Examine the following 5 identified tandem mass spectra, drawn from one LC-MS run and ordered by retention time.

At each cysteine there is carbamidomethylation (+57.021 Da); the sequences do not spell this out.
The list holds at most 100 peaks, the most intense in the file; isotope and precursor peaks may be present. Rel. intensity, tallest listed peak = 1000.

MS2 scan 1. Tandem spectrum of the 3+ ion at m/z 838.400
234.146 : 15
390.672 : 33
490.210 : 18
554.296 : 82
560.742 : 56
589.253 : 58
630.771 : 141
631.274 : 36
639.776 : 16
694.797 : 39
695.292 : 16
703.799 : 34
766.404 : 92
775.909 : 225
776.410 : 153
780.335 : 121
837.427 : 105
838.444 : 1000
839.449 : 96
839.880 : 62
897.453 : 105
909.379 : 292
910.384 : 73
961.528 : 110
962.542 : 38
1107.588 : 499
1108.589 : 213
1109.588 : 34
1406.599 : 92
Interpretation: RGHNEADEPNGTQPLMYQQISK, probability 0.90
Calculated mass: 2512.1765 Da; Explained intensity: 53%
Annotated peaks:
1107.588: y9
909.379: b8
1108.589: y9 13C
630.771: b12-H2O^2
780.335: b7
897.453: y7
766.404: y6
1406.599: b13
554.296: y9^2
910.384: b8 13C
589.253: b11^2
560.742: b10^2
694.797: b13-H2O^2
631.274: b12-H2O^2 13C
1109.588: y9 13C2
703.799: b13^2
390.672: b7^2
639.776: b12^2
234.146: y2

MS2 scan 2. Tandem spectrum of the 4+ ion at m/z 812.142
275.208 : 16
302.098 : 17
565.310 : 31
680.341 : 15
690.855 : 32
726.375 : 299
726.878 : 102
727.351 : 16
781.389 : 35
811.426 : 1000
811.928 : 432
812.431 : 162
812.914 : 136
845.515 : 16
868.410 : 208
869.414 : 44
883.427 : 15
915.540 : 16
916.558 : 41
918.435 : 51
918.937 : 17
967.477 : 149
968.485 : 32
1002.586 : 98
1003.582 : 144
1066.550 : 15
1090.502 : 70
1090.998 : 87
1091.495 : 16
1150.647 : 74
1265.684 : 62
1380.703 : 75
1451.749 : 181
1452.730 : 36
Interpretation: [-17.0265]-QTAMHSELHKQIDYVASQEVVSTDFVGSR, probability 0.90
Calculated mass: 3244.5459 Da; Explained intensity: 21%
Annotated peaks:
868.410: y8
967.477: y9
1090.998: b19^2 13C
1090.502: b19^2
918.435: b16^2
869.414: y8 13C
781.389: y7
968.485: y9 13C
565.310: y5
918.937: b16^2 13C
1091.495: b19^2 13C2
727.351: b19^3
1066.550: y10
680.341: y6

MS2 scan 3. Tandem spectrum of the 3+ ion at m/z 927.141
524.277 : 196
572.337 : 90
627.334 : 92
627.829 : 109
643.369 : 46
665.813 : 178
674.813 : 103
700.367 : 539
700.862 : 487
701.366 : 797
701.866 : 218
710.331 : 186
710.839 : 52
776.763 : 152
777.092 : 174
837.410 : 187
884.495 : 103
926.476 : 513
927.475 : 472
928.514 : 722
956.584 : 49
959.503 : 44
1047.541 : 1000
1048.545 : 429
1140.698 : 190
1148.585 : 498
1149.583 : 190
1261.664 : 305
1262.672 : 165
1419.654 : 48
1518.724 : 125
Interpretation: LDRFVEAGACGTAAVITPIGGIEYNGK, probability 0.90
Calculated mass: 2778.4011 Da; Explained intensity: 43%
Annotated peaks:
1047.541: y10
1148.585: y11
1048.545: y10 13C
1261.664: y12
524.277: y10^2
1149.583: y11 13C
837.410: y8
710.331: b14^2
665.813: b13-H2O^2
1262.672: y12 13C
1518.724: b15
674.813: b13^2
710.839: b14^2 13C
1419.654: b14

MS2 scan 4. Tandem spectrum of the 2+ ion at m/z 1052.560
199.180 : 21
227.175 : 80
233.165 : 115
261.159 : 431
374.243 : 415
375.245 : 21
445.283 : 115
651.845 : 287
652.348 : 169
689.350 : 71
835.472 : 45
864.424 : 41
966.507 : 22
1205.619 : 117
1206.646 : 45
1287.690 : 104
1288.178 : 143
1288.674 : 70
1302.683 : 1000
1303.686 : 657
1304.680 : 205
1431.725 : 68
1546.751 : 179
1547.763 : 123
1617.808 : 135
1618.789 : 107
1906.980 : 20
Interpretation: LFLLADEPPAAMGAAFSAALK, probability 0.90
Calculated mass: 2103.1074 Da; Explained intensity: 85%
Annotated peaks:
1302.683: y14
1303.686: y14 13C
261.159: b2
374.243: b3
651.845: y14^2
1304.680: y14 13C2
1546.751: y16
652.348: y14^2 13C
1547.763: y16 13C
1205.619: y13
445.283: internal FLLA
233.165: a2
227.175: internal LL
1431.725: y15
835.472: y9
966.507: y10
199.180: internal LL-CO
375.245: b3 13C

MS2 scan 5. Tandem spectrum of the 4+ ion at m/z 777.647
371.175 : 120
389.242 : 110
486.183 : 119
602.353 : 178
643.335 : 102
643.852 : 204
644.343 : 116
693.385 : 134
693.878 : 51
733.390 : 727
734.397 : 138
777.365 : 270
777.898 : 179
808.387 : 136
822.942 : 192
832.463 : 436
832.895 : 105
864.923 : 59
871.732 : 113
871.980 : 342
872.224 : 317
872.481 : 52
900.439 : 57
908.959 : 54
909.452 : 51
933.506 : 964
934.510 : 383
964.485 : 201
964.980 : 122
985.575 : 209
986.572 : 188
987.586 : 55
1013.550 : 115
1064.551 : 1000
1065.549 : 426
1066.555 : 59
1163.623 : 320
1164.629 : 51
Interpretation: QASTDVGQFHKFNTAIAQVMTVMNVLEK, probability 0.90
Calculated mass: 3106.5580 Da; Explained intensity: 66%
Annotated peaks:
1064.551: y9
933.506: y8
733.390: y6
832.463: y7
1065.549: y9 13C
934.510: y8 13C
1163.623: y10
964.485: b18-NH3^2
602.353: y5
734.397: y6 13C
808.387: b15-NH3^2
964.980: b18-NH3^2 13C
486.183: b5-NH3
389.242: y3
864.923: b16-NH3^2
1066.555: y9 13C2
900.439: b17-NH3^2
908.959: b17^2
1164.629: y10 13C

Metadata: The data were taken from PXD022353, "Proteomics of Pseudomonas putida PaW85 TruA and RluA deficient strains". Source species: Pseudomonas putida KT2440. Sample conditions: strain: PaW85 (KT2440 isogenic); material: whole cells; genotype: rluA deletion; medium: M9 glucose + casamino acids; time: mid-log phase. The protease here was trypsin. The experiment used LTQ Orbitrap XL as its mass spectrometer.